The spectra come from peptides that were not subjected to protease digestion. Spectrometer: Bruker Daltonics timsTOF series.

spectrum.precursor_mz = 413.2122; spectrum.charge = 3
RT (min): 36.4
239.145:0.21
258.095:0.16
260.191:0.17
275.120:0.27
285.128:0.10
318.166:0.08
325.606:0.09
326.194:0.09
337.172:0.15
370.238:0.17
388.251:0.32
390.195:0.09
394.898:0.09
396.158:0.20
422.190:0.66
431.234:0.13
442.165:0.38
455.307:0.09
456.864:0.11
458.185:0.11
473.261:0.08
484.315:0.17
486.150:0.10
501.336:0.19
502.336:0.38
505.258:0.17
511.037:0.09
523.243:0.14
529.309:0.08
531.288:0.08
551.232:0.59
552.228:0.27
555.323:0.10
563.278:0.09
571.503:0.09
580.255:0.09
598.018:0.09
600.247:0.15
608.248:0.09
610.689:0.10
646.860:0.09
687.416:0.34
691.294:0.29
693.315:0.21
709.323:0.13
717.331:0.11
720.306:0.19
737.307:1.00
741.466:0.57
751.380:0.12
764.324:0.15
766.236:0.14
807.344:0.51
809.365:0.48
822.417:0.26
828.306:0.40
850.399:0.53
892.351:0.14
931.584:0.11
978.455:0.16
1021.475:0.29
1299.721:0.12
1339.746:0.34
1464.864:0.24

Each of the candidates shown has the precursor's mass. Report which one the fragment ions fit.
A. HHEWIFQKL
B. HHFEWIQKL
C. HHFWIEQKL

B: HHFEWIQKL.

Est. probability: 0.90
Fragment ions: 260.191 is y2, 388.251 is y3, 501.336 is y4, 687.416 is y5, 275.120 is b2, 422.190 is b3, 551.232 is b4, 737.307 is b5, 850.399 is b6, 978.455 is b7, 370.238 is y3-18, 484.315 is y4-17, 473.261 is y7-18(2+), 523.243 is a4, 709.323 is a5, 600.247 is HFEW internal, 552.228 is b4 M+1